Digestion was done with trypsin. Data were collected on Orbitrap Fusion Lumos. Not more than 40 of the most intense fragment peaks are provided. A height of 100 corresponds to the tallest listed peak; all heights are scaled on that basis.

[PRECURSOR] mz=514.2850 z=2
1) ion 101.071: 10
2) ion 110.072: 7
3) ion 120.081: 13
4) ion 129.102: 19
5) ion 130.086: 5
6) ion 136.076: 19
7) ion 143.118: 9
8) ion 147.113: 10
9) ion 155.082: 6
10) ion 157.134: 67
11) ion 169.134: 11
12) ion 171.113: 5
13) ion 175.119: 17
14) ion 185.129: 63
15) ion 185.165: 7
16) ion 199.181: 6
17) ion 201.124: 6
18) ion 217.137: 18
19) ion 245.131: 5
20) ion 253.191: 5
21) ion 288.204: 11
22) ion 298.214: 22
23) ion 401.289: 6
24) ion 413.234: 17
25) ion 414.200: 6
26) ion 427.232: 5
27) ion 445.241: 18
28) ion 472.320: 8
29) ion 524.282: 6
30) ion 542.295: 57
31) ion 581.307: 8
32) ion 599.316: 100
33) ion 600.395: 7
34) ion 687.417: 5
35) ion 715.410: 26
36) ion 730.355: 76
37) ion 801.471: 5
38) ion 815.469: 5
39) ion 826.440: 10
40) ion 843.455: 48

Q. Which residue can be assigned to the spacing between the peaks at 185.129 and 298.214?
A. The residue mass of leucine or isoleucine (L/I) is 113.084, which matches the gap of 113.085.

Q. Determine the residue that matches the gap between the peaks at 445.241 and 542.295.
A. Spacing 97.054 -> proline (P), residue mass 97.053.

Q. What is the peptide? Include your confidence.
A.
1. ALIMGPPGSGK: high, 98%

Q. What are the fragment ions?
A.
y(1)	147.113
y(5)	445.241
y(6)	542.295
y(7)	599.316
y(8)	730.355
b(2)	185.129
b(3)	298.214
y(1)-18	129.102
y(1)-17	130.086
y(5)-18	427.232
y(6)-18	524.282
y(7)-18	581.307
a(2)	157.134
int GP	155.082
int IM-28	217.137
int IM	245.131

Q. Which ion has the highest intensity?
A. Ion: y(7). m/z: 599.316. Corresponds to the last 7 residues (GPPGSGK), charge 1+.